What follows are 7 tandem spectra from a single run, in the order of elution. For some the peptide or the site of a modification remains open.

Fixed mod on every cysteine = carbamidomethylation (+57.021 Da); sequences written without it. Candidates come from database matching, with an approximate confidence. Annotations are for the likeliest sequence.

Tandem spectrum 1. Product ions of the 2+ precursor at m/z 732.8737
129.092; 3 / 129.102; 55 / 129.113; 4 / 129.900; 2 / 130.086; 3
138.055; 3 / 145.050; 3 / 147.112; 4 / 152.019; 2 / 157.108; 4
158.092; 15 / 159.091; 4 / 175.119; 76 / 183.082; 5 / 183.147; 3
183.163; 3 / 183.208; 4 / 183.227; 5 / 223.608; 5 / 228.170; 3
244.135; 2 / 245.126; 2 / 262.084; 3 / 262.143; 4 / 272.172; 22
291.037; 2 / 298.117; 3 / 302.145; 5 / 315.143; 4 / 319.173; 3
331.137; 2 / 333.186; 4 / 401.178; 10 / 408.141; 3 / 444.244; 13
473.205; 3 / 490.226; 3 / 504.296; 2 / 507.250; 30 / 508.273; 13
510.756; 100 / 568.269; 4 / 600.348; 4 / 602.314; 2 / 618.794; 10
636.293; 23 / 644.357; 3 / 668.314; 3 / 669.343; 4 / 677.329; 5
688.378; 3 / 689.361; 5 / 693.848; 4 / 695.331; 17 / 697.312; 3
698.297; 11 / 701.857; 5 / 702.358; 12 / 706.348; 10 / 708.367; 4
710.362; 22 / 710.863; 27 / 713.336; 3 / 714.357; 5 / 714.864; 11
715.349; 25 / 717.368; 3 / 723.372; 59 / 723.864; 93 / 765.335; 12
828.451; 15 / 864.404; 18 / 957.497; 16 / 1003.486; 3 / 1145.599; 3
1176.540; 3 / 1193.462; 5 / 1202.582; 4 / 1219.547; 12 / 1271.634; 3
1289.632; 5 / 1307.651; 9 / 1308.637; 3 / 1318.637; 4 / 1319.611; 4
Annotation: imm R = 129.113, y1-H2O = 157.108, y1-NH3 = 158.092, y1 = 175.119, b2 = 228.170, y2-NH3 = 245.126, y3-NH3 = 302.145, y3 = 319.173, b4 = 444.244, y5-NH3 = 490.226, y5 = 507.250, y9 2+ = 510.756, y10 2+ = 568.269, b5 = 600.348, y11 2+ = 618.794, y6 = 636.293, precursor-H2O 2+ = 723.372, precursor-NH3 2+ = 723.864, y7 = 765.335, b7 = 828.451, y8 = 864.404, b8 = 957.497, y9-NH3 = 1003.486, y11-NH3 = 1219.547, b12 = 1289.632
Potential peptides:
* KVTDRVEETSGSR at M+1: 99%
Residues the ladder does not order: K1-V2, T9-S10, G11-S12

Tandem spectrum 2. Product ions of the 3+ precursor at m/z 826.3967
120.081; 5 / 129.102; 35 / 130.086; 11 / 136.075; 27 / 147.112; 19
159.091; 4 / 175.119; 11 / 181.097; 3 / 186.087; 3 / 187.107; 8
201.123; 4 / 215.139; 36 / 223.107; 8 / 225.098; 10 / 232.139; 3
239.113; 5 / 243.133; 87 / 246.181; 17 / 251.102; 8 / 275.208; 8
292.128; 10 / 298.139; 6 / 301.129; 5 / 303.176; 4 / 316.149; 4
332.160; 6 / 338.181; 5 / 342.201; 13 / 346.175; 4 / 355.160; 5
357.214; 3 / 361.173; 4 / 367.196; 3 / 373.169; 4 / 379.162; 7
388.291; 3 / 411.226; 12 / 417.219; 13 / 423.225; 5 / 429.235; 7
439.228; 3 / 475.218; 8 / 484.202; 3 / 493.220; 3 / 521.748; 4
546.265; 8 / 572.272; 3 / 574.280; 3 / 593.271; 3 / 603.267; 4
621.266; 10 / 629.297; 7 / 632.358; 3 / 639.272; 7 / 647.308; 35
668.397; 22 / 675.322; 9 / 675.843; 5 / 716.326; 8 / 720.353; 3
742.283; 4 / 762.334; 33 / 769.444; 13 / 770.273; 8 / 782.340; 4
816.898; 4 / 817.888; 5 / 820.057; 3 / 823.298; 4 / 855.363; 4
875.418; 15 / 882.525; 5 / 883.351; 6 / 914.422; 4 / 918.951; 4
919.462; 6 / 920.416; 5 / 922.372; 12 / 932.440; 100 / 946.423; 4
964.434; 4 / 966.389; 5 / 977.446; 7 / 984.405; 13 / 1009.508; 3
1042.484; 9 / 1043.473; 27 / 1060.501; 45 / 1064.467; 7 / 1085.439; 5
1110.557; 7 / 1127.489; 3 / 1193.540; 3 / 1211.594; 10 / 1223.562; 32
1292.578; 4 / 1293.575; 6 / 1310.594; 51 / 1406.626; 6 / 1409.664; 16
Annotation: no ion series assigned
Potential peptides: unassigned

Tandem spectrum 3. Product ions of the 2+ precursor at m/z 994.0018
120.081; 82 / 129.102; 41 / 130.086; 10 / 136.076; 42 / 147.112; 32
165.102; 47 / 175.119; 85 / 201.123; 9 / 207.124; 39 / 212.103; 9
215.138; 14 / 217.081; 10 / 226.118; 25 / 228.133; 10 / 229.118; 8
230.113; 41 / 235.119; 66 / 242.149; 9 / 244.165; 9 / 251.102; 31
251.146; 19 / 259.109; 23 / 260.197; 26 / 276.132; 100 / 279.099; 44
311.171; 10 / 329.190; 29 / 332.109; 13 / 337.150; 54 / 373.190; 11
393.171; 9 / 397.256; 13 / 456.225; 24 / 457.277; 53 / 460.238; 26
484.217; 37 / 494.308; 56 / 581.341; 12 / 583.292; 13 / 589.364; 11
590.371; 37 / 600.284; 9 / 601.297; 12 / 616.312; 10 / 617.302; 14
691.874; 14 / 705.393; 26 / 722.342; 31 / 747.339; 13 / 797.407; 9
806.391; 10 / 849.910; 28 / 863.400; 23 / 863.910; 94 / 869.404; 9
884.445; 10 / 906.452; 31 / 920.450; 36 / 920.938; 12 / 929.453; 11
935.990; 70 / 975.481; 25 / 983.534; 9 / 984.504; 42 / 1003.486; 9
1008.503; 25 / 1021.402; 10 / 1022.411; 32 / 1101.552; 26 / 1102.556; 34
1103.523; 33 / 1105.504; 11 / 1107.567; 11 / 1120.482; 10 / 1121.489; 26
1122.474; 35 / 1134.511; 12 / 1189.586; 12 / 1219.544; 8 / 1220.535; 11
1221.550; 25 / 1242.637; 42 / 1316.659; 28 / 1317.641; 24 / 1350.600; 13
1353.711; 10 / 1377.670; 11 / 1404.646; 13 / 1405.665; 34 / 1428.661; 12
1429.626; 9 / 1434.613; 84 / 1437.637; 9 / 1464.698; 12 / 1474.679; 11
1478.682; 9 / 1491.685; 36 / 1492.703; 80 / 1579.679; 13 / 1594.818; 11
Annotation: y1-H2O = 129.102, y1-NH3 = 130.086, imm Y = 136.076, y1 = 147.112, a2 = 251.102, y2 = 260.197, b2 = 279.099, y3 = 397.256, y4 = 494.308, y5 = 581.341, y7 = 797.407, b15 2+ = 863.400, y8 = 884.445, y9 = 983.534, precursor-NH3 2+ = 984.504, b9 = 1101.552, b9 13C = 1102.556, b12 = 1404.646, b13-NH3 = 1474.679, b13 = 1491.685
Potential peptides:
* DYLPDRELVSSESPHLK at M+2: 99%
Residues the ladder does not order: D1-Y2, L3-L8, S11-E12

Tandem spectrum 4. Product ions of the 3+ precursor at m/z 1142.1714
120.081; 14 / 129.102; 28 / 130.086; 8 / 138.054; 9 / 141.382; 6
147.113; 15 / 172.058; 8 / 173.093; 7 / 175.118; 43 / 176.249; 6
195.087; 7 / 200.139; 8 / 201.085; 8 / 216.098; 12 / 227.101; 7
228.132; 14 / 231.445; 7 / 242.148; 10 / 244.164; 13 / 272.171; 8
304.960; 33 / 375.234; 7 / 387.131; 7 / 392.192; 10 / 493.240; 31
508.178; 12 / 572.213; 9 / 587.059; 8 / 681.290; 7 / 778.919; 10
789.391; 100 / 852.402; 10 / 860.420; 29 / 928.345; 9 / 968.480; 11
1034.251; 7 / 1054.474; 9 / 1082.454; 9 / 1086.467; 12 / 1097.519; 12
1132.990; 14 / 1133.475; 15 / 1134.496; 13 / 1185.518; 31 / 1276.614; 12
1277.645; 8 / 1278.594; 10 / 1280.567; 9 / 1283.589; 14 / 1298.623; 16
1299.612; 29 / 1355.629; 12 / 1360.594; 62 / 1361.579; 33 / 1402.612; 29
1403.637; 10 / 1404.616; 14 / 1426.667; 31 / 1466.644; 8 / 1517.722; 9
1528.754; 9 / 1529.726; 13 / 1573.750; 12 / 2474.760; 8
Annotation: imm F = 120.081, y1-H2O = 129.102, y1-NH3 = 130.086, y1 = 147.113, a2 = 173.093, b2 = 201.085, int CPE = 387.131, y3 = 392.192, y4 = 493.240, int PECNA = 572.213, y7 = 789.391, y8 = 860.420, b9 = 1086.467, y10 = 1134.496, b10 = 1185.518, b11 = 1298.623, y12 = 1360.594, b12 = 1426.667, b13 = 1573.750
Potential peptides:
* AEEEDLRNEVLQFNTNCPECNAPAQTNMK at M+2: 90%
Residues the ladder does not order: A1-E2, E3-E9, N14-C17, P18-E19, C20-N21, P23-Q25, N27-M28

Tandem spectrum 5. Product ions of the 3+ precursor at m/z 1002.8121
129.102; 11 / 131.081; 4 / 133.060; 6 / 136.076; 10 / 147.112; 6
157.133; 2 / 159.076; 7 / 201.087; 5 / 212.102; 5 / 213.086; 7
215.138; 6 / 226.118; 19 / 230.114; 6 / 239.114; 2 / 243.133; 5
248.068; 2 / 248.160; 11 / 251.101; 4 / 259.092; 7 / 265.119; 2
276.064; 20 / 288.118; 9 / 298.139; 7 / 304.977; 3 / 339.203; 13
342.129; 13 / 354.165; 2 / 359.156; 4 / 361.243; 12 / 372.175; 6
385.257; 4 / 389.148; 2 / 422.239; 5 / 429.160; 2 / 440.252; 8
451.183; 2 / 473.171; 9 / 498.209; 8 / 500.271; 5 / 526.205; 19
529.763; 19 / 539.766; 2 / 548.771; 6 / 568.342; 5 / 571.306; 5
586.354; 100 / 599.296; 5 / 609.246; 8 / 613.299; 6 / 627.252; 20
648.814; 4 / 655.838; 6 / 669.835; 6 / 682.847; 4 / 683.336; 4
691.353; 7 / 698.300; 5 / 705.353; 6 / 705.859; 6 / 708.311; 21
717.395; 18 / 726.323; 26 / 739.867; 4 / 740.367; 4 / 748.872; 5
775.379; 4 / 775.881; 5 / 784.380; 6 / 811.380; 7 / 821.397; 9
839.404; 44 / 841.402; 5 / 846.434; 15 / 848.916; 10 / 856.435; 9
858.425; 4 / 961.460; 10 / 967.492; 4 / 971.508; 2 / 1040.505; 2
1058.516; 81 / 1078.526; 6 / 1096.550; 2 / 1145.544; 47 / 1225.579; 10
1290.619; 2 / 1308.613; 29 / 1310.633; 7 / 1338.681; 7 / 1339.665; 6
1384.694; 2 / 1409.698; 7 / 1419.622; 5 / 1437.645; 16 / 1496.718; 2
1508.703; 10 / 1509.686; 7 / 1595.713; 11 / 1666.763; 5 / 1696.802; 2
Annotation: y1-H2O = 129.102, int AS-CO = 131.081, imm Y = 136.076, y1 = 147.112, int AS = 159.076, int AE = 201.087, int ASA-H2O = 212.102, int PD = 213.086, int LT = 215.138, int PQ = 226.118, int ASA = 230.114, int HT = 239.114, int EL = 243.133, a2 = 248.068, y2 = 248.160, int YS = 251.101, int EE = 259.092, b2 = 276.064, int SAE = 288.118, int PQL = 339.203, int PDE = 342.129, int EEL-H2O = 354.165, int ASAE = 359.156, y3 = 361.243, int EEL = 372.175, b3 = 389.148, int SPDE = 429.160, int PQLT = 440.252, int SAEY = 451.183, int PDEM = 473.171, a4 = 498.209, int LKEE = 500.271, b4 = 526.205, y9 2+ = 529.763, b9-H2O 2+ = 539.766, b9 2+ = 548.771, y5-H2O = 568.342, y5 = 586.354, b5-H2O = 609.246, b10 2+ = 613.299, b5 = 627.252, b11 2+ = 669.835, b12 2+ = 705.353, b12 2+ 13C = 705.859, b6-H2O = 708.311, y6 = 717.395, b6 = 726.323, b13-H2O 2+ = 739.867, b13-NH3 2+ = 740.367, b13 2+ = 748.872, b14-H2O 2+ = 775.379, b14-NH3 2+ = 775.881, b14 2+ = 784.380, b7-H2O = 821.397, b7 = 839.404, y7 = 846.434, b15 2+ = 848.916, y8 = 961.460, b8 = 967.492, y9-H2O = 1040.505, y9 = 1058.516, b9-H2O = 1078.526, b9 = 1096.550, y10 = 1145.544, b10 = 1225.579, y11-H2O = 1290.619, y11 = 1308.613, b11 = 1338.681, b12 = 1409.698, y12-H2O = 1419.622, y12 = 1437.645, b13 = 1496.718, y13 = 1508.703, y14 = 1595.713, y15 = 1666.763, b15 = 1696.802
Potential peptides:
* DCIHTVLKEELASAEYSPDEMPQLTK at M+2: 99%
Residues the ladder does not order: D1-C2, P22-Q23

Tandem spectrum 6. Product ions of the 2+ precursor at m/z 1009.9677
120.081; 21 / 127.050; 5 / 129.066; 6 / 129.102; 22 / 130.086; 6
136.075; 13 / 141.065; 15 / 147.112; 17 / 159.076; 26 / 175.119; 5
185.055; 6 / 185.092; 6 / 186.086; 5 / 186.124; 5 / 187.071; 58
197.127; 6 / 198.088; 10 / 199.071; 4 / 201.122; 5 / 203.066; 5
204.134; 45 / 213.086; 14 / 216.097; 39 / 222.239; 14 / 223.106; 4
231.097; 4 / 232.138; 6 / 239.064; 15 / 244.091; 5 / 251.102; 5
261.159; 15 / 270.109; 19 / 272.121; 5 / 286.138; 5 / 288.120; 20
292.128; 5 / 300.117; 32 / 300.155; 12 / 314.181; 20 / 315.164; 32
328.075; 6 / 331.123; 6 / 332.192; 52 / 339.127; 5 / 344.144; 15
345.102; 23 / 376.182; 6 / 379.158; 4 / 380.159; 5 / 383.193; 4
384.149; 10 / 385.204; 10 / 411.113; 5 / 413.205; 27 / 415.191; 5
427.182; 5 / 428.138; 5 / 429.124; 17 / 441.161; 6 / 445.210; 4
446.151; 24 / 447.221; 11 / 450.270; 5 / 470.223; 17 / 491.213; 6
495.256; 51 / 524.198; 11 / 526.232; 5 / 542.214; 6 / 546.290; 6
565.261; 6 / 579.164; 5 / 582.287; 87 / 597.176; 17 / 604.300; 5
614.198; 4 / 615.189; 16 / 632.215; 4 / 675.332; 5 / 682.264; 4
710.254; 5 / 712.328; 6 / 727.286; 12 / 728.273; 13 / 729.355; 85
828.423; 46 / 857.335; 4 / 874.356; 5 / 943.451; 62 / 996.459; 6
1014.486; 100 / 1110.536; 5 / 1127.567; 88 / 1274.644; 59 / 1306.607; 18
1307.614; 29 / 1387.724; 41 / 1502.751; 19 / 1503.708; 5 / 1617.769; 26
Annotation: imm F = 120.081, y1-H2O = 129.102, y1-NH3 = 130.086, imm Y = 136.075, y1 = 147.112, a2 = 159.076, int QG = 186.086, y2-H2O = 186.124, b2 = 187.071, int TN-H2O = 198.088, y2 = 204.134, int ET-H2O = 213.086, int TN = 216.097, int SY-CO = 223.106, int ET = 231.097, int SY = 251.102, int LF = 261.159, b3-H2O = 270.109, int ADV = 286.138, b3 = 288.120, int YQ = 292.128, int LAD = 300.155, y3-H2O = 314.181, y3-NH3 = 315.164, int TNN(deam) = 331.123, y3 = 332.192, int N(deam)DL = 344.144, int NN(deam)D = 345.102, int SYQ = 379.158, b4-H2O = 384.149, int TNN(deam)D = 446.151, int FLAD = 447.221, int N(deam)DLF = 491.213, y4 = 495.256, int FSYQ = 526.232, y5-NH3 = 565.261, y5 = 582.287, b6-H2O = 614.198, b6-NH3 = 615.189, b6 = 632.215, y6-NH3 = 712.328, b7-H2O = 727.286, b7-NH3 = 728.273, y6 = 729.355, y7 = 828.423, b8-H2O = 874.356, y8 = 943.451, y9 = 1014.486, y10-NH3 = 1110.536, y10 = 1127.567, y11 = 1274.644, y12 = 1387.724, y13 = 1502.751, y14 = 1617.769
Potential peptides:
* GETNN(deam)DLFLADVFSYQGK: 95%
Error: -3.0 ppm | Residues the ladder does not order: G1-E2

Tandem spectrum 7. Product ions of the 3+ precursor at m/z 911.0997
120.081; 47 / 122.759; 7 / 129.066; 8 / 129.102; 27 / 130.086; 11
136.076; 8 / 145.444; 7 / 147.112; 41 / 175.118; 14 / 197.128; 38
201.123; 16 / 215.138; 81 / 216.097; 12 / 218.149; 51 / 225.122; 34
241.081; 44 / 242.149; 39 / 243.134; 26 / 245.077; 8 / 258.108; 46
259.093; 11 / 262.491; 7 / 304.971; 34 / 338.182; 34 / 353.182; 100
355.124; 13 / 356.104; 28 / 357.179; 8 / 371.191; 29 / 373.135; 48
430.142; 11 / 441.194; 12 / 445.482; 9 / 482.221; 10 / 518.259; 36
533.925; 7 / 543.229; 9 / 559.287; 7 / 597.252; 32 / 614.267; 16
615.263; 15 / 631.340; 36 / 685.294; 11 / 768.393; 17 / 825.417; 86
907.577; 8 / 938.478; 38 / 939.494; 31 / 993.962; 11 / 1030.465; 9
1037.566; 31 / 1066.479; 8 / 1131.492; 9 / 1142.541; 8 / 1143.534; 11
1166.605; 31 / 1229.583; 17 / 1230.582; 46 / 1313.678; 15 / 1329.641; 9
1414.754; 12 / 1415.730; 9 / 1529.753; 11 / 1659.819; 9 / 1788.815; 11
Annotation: imm F = 120.081, y1-H2O = 129.102, y1-NH3 = 130.086, y1 = 147.112, y2-NH3 = 201.123, a2 = 215.138, int QS = 216.097, y2 = 218.149, b2-H2O = 225.122, int LQ = 242.149, b2 = 243.134, int ED = 245.077, int QE = 258.108, b3-H2O = 353.182, int QED-H2O = 355.124, int DIQ = 357.179, b3 = 371.191, int QED = 373.135, b4-H2O = 482.221, y5 = 518.259, b5-H2O = 597.252, b5 = 615.263, y6 = 631.340, y7 = 768.393, y8 = 825.417, y18-NH3 2+ = 993.962, y10 = 1037.566, y11 = 1166.605, y12 = 1313.678, y13 = 1414.754
Potential peptides:
* ELQEDIQSMENTFEVIGHLANN(deam)AK: 90%
* ELQEDIQSMENTFEVIGHLAN(deam)NAK: 10%
Too few site-determining ions to place the modification firmly.
Error: -1.2 ppm | Residues the ladder does not order: E1-L2, E4-D5, I6-N11, V15-I16, A20-N22

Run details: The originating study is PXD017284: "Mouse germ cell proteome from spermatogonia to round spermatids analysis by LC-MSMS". The biological source of the sample is Mus musculus. Conditions of this sample: material: male germ cells; time: round spermatids; fraction: fraction 1. The enzyme used for digestion was trypsin. Data were collected with HCD fragmentation on Q Exactive HF.